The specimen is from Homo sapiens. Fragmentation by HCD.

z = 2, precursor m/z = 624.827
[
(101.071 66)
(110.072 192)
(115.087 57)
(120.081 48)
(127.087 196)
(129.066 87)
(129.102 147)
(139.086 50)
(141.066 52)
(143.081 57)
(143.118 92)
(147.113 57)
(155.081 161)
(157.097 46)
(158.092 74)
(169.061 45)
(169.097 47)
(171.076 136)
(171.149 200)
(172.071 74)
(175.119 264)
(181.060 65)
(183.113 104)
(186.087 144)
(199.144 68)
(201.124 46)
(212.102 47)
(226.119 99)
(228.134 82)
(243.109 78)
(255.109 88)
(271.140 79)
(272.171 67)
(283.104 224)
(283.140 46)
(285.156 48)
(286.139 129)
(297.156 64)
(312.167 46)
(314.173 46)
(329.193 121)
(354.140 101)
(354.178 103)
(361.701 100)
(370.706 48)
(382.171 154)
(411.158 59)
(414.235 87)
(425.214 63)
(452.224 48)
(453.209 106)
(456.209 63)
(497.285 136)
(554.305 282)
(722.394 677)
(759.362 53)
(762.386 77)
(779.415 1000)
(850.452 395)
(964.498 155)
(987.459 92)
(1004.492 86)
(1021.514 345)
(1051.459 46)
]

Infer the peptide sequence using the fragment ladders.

Converting the precursor at m/z 624.827 (2+) to neutral mass gives 1247.639 Da.

y ladder, starting at 19.018 for water plus a proton, read from the C-terminus:
y1 175.119: +156.101 = R
y2 272.171: +97.052 = P
y3 329.193: +57.022 = G
y5 497.285: +168.092 = a gap consistent with A + P
y6 554.305: +57.020 = G
y8 722.394: +168.089 = a gap consistent with A + P
y9 779.415: +57.021 = G
y10 850.452: +71.037 = A
y11 964.498: +114.046 = N
y12 1021.514: +57.016 = G
Last y ion to whole peptide (MH+): 227.13 = a gap consistent with A + R, or L/I + N, or Q + V

From a start of one proton (1.007), the b ions read from the N-terminal end:
b? 129.066: +128.059 = a gap consistent with Q, or A + G
b? 228.134: +99.068 = V
b? 285.156: +57.022 = G

Putting the steps together: [128.059]VGNAG[168.089]G[168.092]GPR. This is not a full sequence.

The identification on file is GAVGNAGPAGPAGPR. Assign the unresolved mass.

- GA: calculated 128.059, observed 128.059
- PA: calculated 168.090, observed 168.089
- PA: calculated 168.090, observed 168.092
Its calculated mass is 1247.637 Da, and the precursor gives 1247.639.

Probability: 99%
Peak identities: 101.071 a2, 127.087 GP-CO internal, 129.066 b2, 129.102 VG-CO internal, 155.081 GP internal, 157.097 VG internal, 158.092 y1-NH3, 169.097 PA internal, 172.071 GN internal, 175.119 y1, 186.087 NA internal, 226.119 AGP internal, 228.134 b3, 243.109 GNA internal, 271.140 VGN internal, 272.171 y2, 283.140 GPAG internal, 285.156 b4, 297.156 AGPA internal, 312.167 y3-NH3, 329.193 y3, 361.701 y8++, 382.171 b5-NH3, 452.224 b6-H2O, 453.209 b6-NH3, 497.285 y5, 554.305 y6, 722.394 y8, 762.386 y9-NH3, 779.415 y9, 850.452 y10, 964.498 y11, 1004.492 y12-NH3, 1021.514 y12